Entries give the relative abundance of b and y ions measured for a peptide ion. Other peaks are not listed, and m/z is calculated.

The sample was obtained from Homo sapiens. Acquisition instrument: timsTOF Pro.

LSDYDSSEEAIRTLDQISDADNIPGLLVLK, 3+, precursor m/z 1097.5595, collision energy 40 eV
260.197;54 [y2] 479.214;29 [b4] 594.241;36 [b5] 739.508;87 [y7] 768.305;20 [b7] 852.592;32 [y8]
855.967;56 [y16++] 912.418;55 [b16++] 966.635;16 [y9] 968.960;43 [b17++] 1041.084;55 [y19++] 1069.990;56 [b19++]
1081.662;29 [y10] 1097.626;39 [y20++] 1105.508;100 [b20++] 1163.022;65 [b21++] 1210.511;49 [b11] 1276.585;72 [b23++]
1354.758;34 [y13]

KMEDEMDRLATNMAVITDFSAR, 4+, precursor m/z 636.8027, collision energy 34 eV
333.188;82 [y3] 389.185;64 [b3] 480.257;76 [y4] 595.283;67 [y5] 660.800;68 [b11++] 696.331;96 [y6]
717.821;100 [b12++] 809.415;73 [y7] 818.860;69 [b14++] 908.484;45 [y8] 979.521;55 [y9] 1035.423;48 [b8]
1219.545;42 [b10] 1434.635;59 [b12]

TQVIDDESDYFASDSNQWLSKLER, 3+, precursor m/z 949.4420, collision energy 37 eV
230.114;87 [b2] 329.182;76 [b3] 417.246;47 [y3] 442.266;81 [b4] 557.293;62 [b5] 632.373;54 [y5]
672.320;50 [b6] 801.362;61 [b7] 888.395;44 [b8] 1023.482;18 [y17++] 1088.003;91 [y18++] 1203.030;45 [y20++]
1259.572;56 [y21++] 1260.670;62 [y10] 1309.106;100 [y22++] 1533.766;35 [y13]

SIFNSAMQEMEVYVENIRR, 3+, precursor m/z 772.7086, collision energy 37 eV
331.220;62 [y2] 558.347;53 [y4] 654.840;53 [y10++] 719.361;56 [y11++] 783.391;80 [y12++] 786.458;53 [y6]
848.911;90 [y13++] 884.429;73 [y14++] 927.945;53 [y15++] 984.967;100 [y16++] 1048.590;32 [y8] 1058.501;41 [y17++]

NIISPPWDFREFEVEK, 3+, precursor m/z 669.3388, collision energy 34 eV
276.155;88 [y2] 741.357;54 [y11++] 780.377;91 [y6] 789.883;100 [y12++] 833.399;84 [y13++] 889.941;82 [y14++]

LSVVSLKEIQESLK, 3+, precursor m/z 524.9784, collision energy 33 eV
201.123;78 [b2] 300.192;48 [b3] 347.229;100 [y3] 476.271;52 [y4] 487.779;94 [y8++] 544.322;71 [y9++]
604.330;9 [y5] 717.414;10 [y6] 730.422;85 [y13++] 846.457;44 [y7] 974.552;38 [y8] 1087.636;32 [y9]
1174.668;36 [y10]

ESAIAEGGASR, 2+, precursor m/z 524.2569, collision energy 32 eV
447.231;43 [y5] 576.274;100 [y6] 647.311;65 [y7] 760.395;72 [y8] 918.464;29 [y10]

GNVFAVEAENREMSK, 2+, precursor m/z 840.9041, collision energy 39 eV
418.208;71 [b4] 489.246;68 [b5] 494.228;57 [y4] 588.314;100 [b6] 717.357;34 [b7] 893.415;84 [y7]
964.452;49 [y8] 1093.494;40 [y9] 1192.563;68 [y10] 1263.600;40 [y11] 1410.668;8 [y12]

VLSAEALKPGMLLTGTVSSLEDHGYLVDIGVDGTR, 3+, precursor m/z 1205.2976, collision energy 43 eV
448.215;100 [y4] 604.305;57 [y6] 717.389;63 [y7] 812.488;51 [b8] 1264.653;7 [y12] 1641.352;20 [b32++]

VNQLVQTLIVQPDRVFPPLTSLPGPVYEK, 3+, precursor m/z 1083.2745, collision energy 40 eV
342.177;59 [b3] 439.219;36 [y3] 455.261;51 [b4] 554.330;100 [b5] 682.388;24 [b6] 699.387;84 [y13++]
789.414;81 [y7] 896.520;75 [b8] 900.506;81 [y16++] 926.028;96 [b16++] 1006.546;71 [y18++] 1009.604;28 [b9]
1070.575;52 [y19++] 1120.110;91 [y20++] 1176.652;64 [y21++] 1230.205;68 [b22++] 1236.731;37 [b11] 1397.281;64 [y25++]
1397.767;62 [y13] 1453.823;33 [y26++]